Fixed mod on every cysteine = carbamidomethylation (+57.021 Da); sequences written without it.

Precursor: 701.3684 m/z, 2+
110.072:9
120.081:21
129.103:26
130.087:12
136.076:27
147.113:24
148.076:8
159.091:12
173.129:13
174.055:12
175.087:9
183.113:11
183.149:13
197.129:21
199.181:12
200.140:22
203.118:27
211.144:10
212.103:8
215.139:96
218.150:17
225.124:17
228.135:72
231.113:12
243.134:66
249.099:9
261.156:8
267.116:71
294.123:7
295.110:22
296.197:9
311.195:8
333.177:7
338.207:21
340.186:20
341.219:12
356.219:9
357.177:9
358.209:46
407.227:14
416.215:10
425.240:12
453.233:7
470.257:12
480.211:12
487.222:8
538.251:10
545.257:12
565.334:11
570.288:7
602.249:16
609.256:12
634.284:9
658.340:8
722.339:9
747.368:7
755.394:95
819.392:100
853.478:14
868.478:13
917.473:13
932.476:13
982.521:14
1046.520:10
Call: ELLNLPLEM[+15.9949]DAK (confidence 99%)
PTMs: oxidation on M9; Molecular formula: C61H104N14O21S; Calculated monoisotopic mass: 1400.7221 Da; Explained intensity: 55%; Backbone bonds with an ion: 10 of 11; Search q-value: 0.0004; Neutral mass: 1400.722 Da
Peak assignments:
* 147.113 = y1
* 218.150 = y2
* 333.177 = y3
* 480.211 = y4
* 609.256 = y5
* 722.339 = y6
* 819.392 = y7
* 932.476 = y8
* 1046.520 = y9
* 243.134 = b2
* 356.219 = b3
* 470.257 = b4
* 129.103 = y1-H2O
* 130.087 = y1-NH3
* 200.140 = y2-H2O
* 416.215 = y4-CH4SO
* 545.257 = y5-CH4SO
* 658.340 = y6-CH4SO
* 755.394 = y7-CH4SO
* 868.478 = y8-CH4SO
* 982.521 = y9-CH4SO
* 225.124 = b2-H2O
* 338.207 = b3-H2O
* 453.233 = b4-NH3
* 565.334 = b5-H2O
* 215.139 = a2
* 340.186 = int PLE
* 341.219 = int LLN
* 487.222 = int PLEM[+15.9949]
* 602.249 = int PLEM[+15.9949]D

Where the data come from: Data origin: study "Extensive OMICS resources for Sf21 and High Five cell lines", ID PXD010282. The study covers Spodoptera frugiperda and Trichoplusia ni. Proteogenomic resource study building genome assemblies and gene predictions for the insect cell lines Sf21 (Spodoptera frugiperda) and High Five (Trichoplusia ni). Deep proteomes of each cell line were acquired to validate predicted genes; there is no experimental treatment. Conditions of this sample: strain: Sf21; material: cells; extract: tryptic peptides, high pH reversed-phase prefractionated; method: MaxQuant Andromeda peak list, HCD FTMS. Digestion was done with trypsin. The software merged each recognised isotope cluster into one peak at charge 1.